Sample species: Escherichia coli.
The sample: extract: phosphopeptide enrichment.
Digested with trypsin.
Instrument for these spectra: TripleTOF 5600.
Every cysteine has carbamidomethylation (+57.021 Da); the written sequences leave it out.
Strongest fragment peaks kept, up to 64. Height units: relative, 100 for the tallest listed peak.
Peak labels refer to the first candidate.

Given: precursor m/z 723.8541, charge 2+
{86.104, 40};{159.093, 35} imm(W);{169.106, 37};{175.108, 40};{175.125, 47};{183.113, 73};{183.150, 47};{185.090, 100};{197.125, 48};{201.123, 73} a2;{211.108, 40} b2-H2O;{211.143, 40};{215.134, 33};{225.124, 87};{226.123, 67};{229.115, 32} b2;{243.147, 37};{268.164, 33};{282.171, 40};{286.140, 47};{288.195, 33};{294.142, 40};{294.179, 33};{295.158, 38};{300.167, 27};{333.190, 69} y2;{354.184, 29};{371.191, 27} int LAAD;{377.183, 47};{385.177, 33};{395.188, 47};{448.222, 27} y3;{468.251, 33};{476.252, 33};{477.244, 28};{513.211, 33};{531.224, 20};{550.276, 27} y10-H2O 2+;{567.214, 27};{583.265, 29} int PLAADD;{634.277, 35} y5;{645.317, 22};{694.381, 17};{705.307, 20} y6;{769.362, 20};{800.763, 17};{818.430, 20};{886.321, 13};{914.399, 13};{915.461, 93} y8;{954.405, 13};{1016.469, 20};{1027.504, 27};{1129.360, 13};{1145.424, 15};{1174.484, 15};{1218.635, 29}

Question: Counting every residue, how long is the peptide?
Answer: A total of 13 residues.

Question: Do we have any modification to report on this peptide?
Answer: No modification to report.

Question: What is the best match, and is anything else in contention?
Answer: EVTTTPLAADDWK - 0.99